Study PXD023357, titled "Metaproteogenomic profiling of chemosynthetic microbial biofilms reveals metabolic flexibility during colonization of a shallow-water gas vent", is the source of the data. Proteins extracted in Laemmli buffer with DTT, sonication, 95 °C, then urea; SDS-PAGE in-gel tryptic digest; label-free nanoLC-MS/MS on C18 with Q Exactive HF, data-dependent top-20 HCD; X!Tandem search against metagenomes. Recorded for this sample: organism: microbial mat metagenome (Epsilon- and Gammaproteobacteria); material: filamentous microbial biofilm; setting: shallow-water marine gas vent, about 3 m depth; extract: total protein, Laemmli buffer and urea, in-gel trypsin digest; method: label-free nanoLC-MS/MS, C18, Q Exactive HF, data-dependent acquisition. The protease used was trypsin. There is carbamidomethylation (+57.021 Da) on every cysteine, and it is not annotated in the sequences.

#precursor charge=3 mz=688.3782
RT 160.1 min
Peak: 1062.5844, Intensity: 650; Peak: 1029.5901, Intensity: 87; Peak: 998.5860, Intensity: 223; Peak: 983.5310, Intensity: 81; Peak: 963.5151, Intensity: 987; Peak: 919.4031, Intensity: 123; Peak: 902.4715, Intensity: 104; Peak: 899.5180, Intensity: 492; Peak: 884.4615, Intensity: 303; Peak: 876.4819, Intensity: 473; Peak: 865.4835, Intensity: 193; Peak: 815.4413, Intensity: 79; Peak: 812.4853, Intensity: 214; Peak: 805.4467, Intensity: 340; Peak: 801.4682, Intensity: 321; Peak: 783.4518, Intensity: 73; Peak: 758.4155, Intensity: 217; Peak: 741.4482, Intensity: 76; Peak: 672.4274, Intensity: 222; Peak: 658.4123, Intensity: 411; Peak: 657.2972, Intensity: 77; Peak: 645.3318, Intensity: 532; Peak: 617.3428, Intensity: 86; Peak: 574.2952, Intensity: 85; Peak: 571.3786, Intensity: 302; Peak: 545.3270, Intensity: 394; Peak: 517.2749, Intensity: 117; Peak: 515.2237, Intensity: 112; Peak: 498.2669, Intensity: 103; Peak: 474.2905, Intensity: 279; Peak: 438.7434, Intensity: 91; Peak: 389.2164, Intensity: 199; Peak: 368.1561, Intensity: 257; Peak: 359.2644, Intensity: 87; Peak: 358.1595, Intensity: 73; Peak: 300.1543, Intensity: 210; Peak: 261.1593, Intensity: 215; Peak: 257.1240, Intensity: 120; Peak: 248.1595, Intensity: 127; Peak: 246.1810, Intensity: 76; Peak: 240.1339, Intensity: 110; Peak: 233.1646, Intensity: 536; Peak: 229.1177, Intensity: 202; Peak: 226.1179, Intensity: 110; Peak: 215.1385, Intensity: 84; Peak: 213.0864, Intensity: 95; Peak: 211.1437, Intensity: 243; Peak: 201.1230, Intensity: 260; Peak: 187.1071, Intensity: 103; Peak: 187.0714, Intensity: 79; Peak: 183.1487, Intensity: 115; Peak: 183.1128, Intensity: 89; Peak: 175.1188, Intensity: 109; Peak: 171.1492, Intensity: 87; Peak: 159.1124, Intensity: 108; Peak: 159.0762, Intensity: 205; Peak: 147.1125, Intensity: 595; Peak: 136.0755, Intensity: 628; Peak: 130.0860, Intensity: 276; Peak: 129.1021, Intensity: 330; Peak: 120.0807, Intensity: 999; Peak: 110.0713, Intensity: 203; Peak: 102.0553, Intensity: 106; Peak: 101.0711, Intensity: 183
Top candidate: FLQGAGAIGSVVSAM(ox)IADLVK (confidence 0.99)
Modifications: oxidation on M15; Formula: C92H155N23O28S; Monoisotopic mass: 2062.1133 Da; Error: -0.2 ppm; Matched intensity: 73%; Backbone bonds with an ion: 18 of 20; Neutral mass: 2062.113 Da; Residues the ladder does not order: F1-L2, G4-A5
Peak annotations: imm(Q) (101.0711) | imm(F) (120.0807) | y1-H2O (129.1021) | y1-NH3 (130.0860) | y1 (147.1125) | internal SA (159.0762) | internal SV-CO (159.1124) | internal AD (187.0714) | internal SV (187.1071) | internal DL-CO (201.1230) | internal DL (229.1177) | a2 (233.1646) | y2 (246.1810) | internal QGA (257.1240) | b2 (261.1593) | internal IAD (300.1543) | y3 (359.2644) | b3 (389.2164) | y8++ (438.7434) | y4 (474.2905) | b5 (517.2749) | y5 (545.3270) | b6 (574.2952) | a7 (617.3428) | b7 (645.3318) | y6 (658.4123) | y7-CH4SO (741.4482) | b8 (758.4155) | y7 (805.4467) | y8-CH4SO (812.4853) | b9 (815.4413) | y8 (876.4819) | b10-H2O (884.4615) | y9-CH4SO (899.5180) | b10 (902.4715) | y9 (963.5151) | b11-H2O (983.5310) | y10-CH4SO (998.5860) | y10 (1062.5844)